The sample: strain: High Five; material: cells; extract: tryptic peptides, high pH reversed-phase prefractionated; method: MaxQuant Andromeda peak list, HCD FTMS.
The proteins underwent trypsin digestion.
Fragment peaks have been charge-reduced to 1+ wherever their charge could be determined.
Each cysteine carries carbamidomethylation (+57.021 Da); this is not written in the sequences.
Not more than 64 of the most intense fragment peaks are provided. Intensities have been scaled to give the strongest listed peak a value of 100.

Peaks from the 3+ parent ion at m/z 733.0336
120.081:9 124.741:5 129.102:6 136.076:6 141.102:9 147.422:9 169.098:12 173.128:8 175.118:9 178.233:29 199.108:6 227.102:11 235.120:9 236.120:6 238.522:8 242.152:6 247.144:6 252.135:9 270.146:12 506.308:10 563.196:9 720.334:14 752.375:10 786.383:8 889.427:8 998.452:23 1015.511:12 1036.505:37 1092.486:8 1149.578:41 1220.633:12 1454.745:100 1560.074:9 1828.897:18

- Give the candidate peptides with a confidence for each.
  #1 APTVGTTDPHALFHMDAFLR: almost certain, 99%

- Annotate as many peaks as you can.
  120.081: immonium F; 141.102: a2; 169.098: b2; 175.118: y1; 199.108: internal-PT; 235.120: internal-PH; 242.152: a3; 252.135: b3-18; 270.146: b3; 506.308: y4; 752.375: y6; 889.427: y7; 1036.505: y8; 1149.578: y9; 1220.633: y10; 1454.745: y12; 1828.897: y16

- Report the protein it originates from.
  DENN domain-containing protein Crag isoform X1 (LOC118274167, A0A9R0DBY9, Spodoptera frugiperda), residues 583 to 602; number of other genes with the same peptide: 1.

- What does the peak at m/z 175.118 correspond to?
  m/z 175.118: y1, the last residue (R), charge 1+.

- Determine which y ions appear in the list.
  y1, y4, y6, y7, y8, y9, y10, y12 and y16.

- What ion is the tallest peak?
  Peak m/z 1454.745 -> y12: the last 12 residues (PHALFHMDAFLR), charge 1+.